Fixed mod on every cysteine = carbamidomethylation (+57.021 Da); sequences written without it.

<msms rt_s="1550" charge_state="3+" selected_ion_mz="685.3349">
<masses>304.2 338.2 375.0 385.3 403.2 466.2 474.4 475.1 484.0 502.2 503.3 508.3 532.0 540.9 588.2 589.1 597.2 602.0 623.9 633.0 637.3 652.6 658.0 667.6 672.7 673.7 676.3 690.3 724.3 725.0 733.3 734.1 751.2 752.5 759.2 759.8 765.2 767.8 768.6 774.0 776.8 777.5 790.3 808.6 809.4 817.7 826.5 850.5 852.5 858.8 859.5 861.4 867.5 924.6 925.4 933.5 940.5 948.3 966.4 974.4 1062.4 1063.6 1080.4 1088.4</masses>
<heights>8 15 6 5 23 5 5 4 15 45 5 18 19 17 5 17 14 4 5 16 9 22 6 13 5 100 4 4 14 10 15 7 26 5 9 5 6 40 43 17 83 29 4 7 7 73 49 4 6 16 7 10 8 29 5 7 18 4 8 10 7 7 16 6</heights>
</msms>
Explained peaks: 338.2 -> y2 +YR, 508.3 -> y4 +GL, 637.3 -> y5 +E, 751.2 -> y6 +N, 852.5 -> y7 +T, 966.4 -> y8 +N, 1080.4 -> y9 +N, 540.9 -> y9^2+, 597.2 -> y10^2+ +L, 633.0 -> y11^2+ +A, 776.8 -> y14^2+ +SSN, 826.5 -> y15^2+ +V, 933.5 -> y17^2+ +DV, 304.2 -> b3 +STD, 403.2 -> b4 +V, 502.2 -> b5 +V, 589.1 -> b6 +S, 676.3 -> b7 +S, 790.3 -> b8 +N, 861.4 -> b9 +A, 974.4 -> b10 +L, 1088.4 -> b11 +N, 652.6 -> b13^2+ +NT, 774.0 -> b15^2+ +NE, 858.8 -> b17^2+ +GL, 940.5 -> b18^2+ +Y, 948.3 -> y8-18, 724.3 -> y13-18^2+, 767.8 -> y14-18^2+, 924.6 -> y17-18^2+, 484.0 -> b5-18 or y8^2+, 733.3 -> y13^2+ or y6-18, 503.3 -> b5 isotope
Matches:
#1 STDVVSSNALNNTNEGLYR, probability 0.99
Calculated mass: 2052.9712 Da
Precursor error: +5.7 ppm
Intensity explained: 59%
Protein: Oligopeptide ABC transporter, substrate binding protein (oppA, F9UN51)
Position in protein: 52-70
Precursor neutral mass: 2052.983 Da

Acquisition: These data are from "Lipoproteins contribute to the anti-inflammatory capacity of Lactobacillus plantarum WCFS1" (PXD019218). This sample is of Lactiplantibacillus plantarum WCFS1 origin. Experimental condition: strain: WCFS1; material: culture supernatant proteins; medium: chemically defined medium; extract: TCA precipitation, SDS-PAGE gel slices; genotype: lgt deletion mutant; fraction: gel slice 5. The proteins were cleaved with trypsin. Acquisition: CID on LTQ Orbitrap. Expect fragment mass errors of up to 0.5 m/z.